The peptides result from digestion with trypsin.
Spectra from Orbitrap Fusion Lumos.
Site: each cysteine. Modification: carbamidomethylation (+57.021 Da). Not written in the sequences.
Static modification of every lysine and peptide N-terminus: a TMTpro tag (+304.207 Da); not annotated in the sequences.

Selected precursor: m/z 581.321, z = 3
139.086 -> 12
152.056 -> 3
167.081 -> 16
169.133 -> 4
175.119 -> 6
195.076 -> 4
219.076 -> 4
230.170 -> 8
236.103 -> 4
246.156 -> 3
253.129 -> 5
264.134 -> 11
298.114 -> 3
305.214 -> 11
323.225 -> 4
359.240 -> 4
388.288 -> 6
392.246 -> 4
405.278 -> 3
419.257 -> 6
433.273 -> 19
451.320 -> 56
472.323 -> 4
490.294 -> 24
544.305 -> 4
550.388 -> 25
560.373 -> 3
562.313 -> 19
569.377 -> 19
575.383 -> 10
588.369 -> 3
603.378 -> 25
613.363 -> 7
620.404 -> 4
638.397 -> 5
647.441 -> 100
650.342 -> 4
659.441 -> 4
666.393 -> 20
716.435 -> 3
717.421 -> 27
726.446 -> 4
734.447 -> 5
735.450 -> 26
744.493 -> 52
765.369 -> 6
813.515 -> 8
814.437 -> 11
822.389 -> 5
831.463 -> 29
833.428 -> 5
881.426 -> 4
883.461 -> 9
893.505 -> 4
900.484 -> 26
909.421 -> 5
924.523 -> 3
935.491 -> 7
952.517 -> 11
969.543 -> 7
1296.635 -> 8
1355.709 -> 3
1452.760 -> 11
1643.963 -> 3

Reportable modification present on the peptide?
Yes, it has phosphorylation on S6.

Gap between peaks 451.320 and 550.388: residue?
The distance between the peaks is 99.068, which fits the residue mass of valine (V), 99.068.

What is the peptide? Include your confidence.
QGLNNS[Phospho]PPVK (99%)

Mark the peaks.
tag ion 305.214
a1 405.278
b1 433.273
y1 451.320
b2 490.294
y2 550.388
a3 575.383
b3 603.378
y3 647.441
b4 717.421
y4 744.493
y5-H3PO4 813.515
b5-NH3 814.437
b5 831.463
b6-H3PO4 900.484

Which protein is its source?
Tuberin (Tsc2, Q61037), residues 955 to 964.

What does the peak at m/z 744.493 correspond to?
What appears at m/z 744.493 is y4, namely the last 4 residues (PPVK), charge 1+.